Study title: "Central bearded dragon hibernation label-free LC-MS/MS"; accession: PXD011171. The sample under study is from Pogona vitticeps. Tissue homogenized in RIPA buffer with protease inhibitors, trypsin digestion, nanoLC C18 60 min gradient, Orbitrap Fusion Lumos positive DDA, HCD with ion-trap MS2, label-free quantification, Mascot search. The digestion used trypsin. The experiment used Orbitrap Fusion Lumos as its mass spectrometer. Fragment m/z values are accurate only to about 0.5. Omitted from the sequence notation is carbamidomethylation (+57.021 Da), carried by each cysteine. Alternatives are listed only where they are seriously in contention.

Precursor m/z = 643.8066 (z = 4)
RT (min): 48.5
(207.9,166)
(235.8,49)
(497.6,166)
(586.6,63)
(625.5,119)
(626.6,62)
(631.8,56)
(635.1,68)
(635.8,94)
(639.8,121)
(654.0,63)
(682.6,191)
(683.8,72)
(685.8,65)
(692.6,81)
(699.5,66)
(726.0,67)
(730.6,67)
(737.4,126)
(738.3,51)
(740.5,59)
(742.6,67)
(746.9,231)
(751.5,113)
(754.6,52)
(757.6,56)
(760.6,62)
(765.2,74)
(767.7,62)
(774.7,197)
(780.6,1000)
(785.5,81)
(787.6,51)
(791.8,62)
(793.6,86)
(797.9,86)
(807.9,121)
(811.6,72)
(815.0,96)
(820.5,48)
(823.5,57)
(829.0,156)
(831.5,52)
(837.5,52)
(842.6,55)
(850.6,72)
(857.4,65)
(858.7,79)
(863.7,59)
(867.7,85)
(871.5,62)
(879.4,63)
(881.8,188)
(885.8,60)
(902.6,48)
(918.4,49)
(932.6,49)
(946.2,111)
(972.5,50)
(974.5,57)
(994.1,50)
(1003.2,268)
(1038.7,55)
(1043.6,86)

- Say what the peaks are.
  497.6 is y4, 625.5 is y6, 682.6 is y7, 811.6 is y8, 858.7 is y15^2, 972.5 is b8, 751.5 is b12^2, 807.9 is b13^2, 881.8 is b14^2, 946.2 is b15^2, 1003.2 is b17^2, 1038.7 is b18^2, 793.6 is y8-H2O, 626.6 is y6 M+1, 683.8 is y7 M+1

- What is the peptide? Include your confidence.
  SFTYDRSDEERDLFEGGAPRPK [99%]

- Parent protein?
  Unconventional myosin-XVIIIa isoform X6 (MYO18A, A0ABM5ENP3), residues 2011 to 2032.